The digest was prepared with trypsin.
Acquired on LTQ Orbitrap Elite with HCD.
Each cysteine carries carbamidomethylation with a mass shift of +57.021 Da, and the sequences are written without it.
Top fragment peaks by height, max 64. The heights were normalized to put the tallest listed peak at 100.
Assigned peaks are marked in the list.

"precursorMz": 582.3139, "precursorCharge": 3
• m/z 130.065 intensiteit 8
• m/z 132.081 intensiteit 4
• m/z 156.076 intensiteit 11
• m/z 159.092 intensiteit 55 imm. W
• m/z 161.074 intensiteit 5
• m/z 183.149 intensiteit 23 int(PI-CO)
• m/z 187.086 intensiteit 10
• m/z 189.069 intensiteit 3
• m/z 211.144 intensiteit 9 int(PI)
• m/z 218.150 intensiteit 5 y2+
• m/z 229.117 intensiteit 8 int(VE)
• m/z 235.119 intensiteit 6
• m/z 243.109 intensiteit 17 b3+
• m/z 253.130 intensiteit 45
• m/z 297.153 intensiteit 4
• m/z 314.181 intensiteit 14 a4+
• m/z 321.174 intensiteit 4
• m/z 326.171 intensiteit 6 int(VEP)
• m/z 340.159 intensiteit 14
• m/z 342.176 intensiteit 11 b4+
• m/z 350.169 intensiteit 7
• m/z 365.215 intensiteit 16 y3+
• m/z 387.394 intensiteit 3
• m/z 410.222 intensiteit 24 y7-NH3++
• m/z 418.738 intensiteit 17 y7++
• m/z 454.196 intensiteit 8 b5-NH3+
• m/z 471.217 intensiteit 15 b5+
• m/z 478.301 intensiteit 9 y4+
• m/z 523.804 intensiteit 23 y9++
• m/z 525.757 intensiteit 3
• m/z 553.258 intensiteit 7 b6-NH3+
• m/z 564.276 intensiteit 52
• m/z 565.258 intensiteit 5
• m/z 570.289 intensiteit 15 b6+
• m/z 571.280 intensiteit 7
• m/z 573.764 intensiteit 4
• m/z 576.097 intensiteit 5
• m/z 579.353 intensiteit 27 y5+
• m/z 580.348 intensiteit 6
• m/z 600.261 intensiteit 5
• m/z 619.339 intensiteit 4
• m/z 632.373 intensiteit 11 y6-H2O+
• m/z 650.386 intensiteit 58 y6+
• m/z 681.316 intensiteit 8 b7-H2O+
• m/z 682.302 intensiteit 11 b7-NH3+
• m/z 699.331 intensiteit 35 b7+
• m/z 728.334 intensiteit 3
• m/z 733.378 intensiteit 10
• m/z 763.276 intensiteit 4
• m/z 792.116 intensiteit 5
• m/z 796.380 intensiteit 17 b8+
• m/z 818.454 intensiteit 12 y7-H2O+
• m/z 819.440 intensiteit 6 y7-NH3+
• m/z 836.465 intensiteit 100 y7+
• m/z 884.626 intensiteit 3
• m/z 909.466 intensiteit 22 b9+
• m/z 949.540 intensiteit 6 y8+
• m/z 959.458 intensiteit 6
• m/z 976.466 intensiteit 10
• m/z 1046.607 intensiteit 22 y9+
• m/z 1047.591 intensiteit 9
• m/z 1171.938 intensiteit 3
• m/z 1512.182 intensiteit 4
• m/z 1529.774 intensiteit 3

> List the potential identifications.
AGNVEVEPIWATIFAK
Certainty: almost certain